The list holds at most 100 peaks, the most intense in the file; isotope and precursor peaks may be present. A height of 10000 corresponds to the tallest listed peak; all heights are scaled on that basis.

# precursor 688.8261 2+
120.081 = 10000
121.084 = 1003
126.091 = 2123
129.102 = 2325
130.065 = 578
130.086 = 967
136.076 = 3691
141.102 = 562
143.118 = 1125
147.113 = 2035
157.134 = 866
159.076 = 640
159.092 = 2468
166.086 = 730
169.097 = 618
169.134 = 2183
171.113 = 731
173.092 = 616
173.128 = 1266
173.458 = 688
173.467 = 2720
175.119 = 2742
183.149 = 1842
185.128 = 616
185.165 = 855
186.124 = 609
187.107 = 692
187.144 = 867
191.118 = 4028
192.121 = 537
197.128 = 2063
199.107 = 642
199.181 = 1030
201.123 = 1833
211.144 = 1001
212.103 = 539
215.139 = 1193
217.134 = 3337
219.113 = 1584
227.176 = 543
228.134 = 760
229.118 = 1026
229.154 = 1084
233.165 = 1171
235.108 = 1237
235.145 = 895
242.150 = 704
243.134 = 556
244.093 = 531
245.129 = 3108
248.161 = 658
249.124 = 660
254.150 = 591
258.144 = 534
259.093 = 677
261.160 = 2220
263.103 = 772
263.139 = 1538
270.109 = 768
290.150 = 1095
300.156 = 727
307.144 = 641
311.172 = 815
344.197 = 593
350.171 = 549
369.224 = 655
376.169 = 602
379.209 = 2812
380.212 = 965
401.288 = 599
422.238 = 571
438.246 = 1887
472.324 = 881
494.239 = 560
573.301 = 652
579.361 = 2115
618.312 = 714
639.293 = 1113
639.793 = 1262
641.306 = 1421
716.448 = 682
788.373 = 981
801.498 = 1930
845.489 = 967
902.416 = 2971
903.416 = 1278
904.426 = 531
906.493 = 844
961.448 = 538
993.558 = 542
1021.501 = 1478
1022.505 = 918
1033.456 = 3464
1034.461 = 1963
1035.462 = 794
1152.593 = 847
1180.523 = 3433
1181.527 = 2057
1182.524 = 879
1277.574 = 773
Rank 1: VPFMNFFDGFR
P(correct): 0.99
Modifications: none | Precursor mass error: -0.5 ppm | Explained intensity: 35% | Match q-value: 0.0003 | Order not fixed by the main ion series: G9-F10
Annotation: 120.081 = imm F | 1033.456 = y8 | 1180.523 = y9 | 902.416 = y7 | 379.209 = y3 | 175.119 = y1 | 169.134 = a2 | 197.128 = b2 | 1181.527 = y9 isotope | 1034.461 = y8 isotope | 641.306 = y5 | 903.416 = y7 isotope | 639.793 = y10^2+ isotope | 639.293 = y10^2+ | 121.084 = imm F isotope | 788.373 = y6 | 380.212 = y3 isotope | 1182.524 = y9 2nd isotope | 1035.462 = y8 2nd isotope | 1277.574 = y10 | 376.169 = int. PFM | 344.197 = b3 | 494.239 = y4 | 904.426 = y7 2nd isotope

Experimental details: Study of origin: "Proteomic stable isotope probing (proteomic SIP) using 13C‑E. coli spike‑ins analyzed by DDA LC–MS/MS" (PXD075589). Fecal and culture pellets lysed in SDS/DTT with sonication, TCA/acetone precipitation, urea resolubilisation, iodoacetamide alkylation, FASP trypsin digestion, desalting; spike-in mixes analysed by nanoLC-MS/MS (XSelect CSH C18) on Orbitrap Fusion in DDA mode. The sample: organism: mouse gut microbiome with Escherichia coli spike-in; material: feces peptides spiked with E. coli peptides; treatment: 13C-labeled E. coli peptide spike-in; dose: 2 atom% 13C. Protein digestion was performed with trypsin. Instrument and fragmentation method: Orbitrap Fusion, HCD.